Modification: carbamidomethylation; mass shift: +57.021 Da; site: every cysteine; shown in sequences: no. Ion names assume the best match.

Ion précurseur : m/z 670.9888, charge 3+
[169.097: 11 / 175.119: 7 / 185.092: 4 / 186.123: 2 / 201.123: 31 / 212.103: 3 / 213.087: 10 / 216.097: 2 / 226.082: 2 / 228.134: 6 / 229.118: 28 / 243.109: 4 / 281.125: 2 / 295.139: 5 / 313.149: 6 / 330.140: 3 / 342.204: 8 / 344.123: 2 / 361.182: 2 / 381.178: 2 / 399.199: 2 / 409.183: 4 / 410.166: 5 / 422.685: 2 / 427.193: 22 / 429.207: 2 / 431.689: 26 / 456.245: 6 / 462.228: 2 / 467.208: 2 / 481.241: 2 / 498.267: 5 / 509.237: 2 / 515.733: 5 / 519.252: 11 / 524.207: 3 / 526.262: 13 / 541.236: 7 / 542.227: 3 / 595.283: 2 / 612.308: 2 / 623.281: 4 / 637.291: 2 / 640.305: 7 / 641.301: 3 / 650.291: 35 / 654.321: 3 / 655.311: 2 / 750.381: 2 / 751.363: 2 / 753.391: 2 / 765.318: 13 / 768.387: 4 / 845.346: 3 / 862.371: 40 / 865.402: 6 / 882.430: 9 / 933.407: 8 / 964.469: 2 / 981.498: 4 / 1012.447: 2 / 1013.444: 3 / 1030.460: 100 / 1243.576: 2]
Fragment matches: 175.119 y1 +R, 361.182 y3 +GE, 462.228 y4 +T, 519.252 y5 +G, 650.291 y6 +M, 765.318 y7 +D, 862.371 y8 +P, 431.689 y8^2, 933.407 y9 +A, 467.208 y9^2, 1030.460 y10 +P, 515.733 y10^2, 1243.576 y12 +NV, 229.118 b2 +DL, 342.204 b3 +I, 456.245 b4 +N, 768.387 b7 +PSQ, 882.430 b8 +N, 981.498 b9 +V, 845.346 y8-17, 422.685 y8-18^2, 1012.447 y10-18, 750.381 b7-18, 751.363 b7-17, 865.402 b8-17, 964.469 b9-17, 201.123 a2, 169.097 int(PA), 185.092 int(PS), 212.103 int(NP), 213.087 int(PD), 216.097 int(SQ), 228.134 int(IN), 243.109 int(QN), 295.139 int(PSQ-18), 313.149 int(PSQ), 330.140 int(SQN), 381.178 int(PAPD), 427.193 int(NPSQ), 429.207 int(SQNV), 526.262 int(PSQNV), 1013.444 y10-18 isotope
Ranked matches:
#1 DLINPSQNVPAPDMGTGER (confidence 99%)
Formula: C83H135N25O31S
Calculated monoisotopic mass: 2009.9477 Da
Precursor mass error: -1.5 ppm
Explained intensity: 87%
Bond coverage: 14 of 18
Source protein: Glutamate dehydrogenase (SPO1743, Q5LSM4)
Position in protein: 137-155
Organism: Ruegeria pomeroyi

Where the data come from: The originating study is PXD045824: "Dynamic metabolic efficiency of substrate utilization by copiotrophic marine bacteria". The study's record names Alteromonas macleodii and Ruegeria pomeroyi DSS-3. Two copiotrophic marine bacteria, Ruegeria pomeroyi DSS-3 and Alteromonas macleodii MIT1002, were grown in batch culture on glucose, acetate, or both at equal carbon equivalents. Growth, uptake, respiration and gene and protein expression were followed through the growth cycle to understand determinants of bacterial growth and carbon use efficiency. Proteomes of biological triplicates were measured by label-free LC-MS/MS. Sample conditions: strain: DSS-3; material: cells; medium: acetate. Cleavage enzyme: trypsin. The experiment used Orbitrap Fusion as its mass spectrometer.